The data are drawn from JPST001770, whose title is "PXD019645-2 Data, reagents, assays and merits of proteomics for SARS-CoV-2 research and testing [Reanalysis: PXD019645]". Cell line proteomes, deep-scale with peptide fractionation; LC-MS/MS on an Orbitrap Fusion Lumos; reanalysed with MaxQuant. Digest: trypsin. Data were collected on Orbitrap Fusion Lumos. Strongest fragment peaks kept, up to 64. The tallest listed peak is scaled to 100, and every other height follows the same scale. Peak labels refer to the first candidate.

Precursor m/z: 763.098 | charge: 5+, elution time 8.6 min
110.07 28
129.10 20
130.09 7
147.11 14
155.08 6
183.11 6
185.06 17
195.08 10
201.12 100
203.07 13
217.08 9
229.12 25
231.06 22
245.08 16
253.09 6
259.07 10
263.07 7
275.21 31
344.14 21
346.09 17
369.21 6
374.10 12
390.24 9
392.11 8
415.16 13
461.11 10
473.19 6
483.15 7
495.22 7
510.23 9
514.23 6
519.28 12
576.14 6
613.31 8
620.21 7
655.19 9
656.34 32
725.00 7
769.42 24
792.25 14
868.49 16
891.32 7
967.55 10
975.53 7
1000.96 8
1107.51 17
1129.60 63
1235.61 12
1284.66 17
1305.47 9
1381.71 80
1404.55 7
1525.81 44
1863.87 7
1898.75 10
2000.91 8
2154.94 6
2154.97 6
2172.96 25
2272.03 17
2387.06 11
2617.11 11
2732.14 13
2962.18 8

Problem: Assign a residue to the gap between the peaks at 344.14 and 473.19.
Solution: Peak-to-peak difference 129.05; matches glutamate (E), residue mass 129.04.

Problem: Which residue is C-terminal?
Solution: K = lysine.

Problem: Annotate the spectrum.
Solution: 147.11 (y1), 275.21 (y2), 390.24 (y3), 519.28 (y4), 656.34 (y5), 769.42 (y6), 868.49 (y7), 967.55 (y8), 1284.66 (y11), 1381.71 (y12), 1863.87 (y16), 2000.91 (y17), 1000.96 (y17++), 2172.96 (y19), 725.00 (y19+++), 2272.03 (y20), 2387.06 (y21), 2617.11 (y23), 2732.14 (y24), 2962.18 (y26), 229.12 (b2), 344.14 (b3), 473.19 (b4), 129.10 (y1-H2O), 130.09 (y1-NH3), 2154.94 (y19-H2O), 201.12 (a2), 155.08 (int PG), 203.07 (int DD-CO), 217.08 (int DE-CO), 231.06 (int DD), 245.08 (int DE), 253.09 (int DH), 263.07 (int M(ox)D), 346.09 (int DDD), 374.10 (int DEM(ox)-H2O), 392.11 (int DEM(ox)), 415.16 (int PGME), 461.11 (int DDDD), 483.15 (int DHDD), 495.22 (int LHED), 510.23 (int HEDK), 514.23 (int PGMEV), 613.31 (int PGMEVV), 110.07 (H immonium)

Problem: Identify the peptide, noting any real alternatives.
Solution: DLDEM(ox)DDDDDDDDVGDHDDDHPGMEVVLHEDKK
How sure: 99%

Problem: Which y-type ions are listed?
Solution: y1, y2, y3, y4, y5, y6, y7, y8, y11, y12, y16, y17, y19, y20, y21, y23, y24 and y26.

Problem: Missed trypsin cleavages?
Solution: Uncut after K32; total 1.

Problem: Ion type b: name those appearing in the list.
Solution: b2, b3 and b4.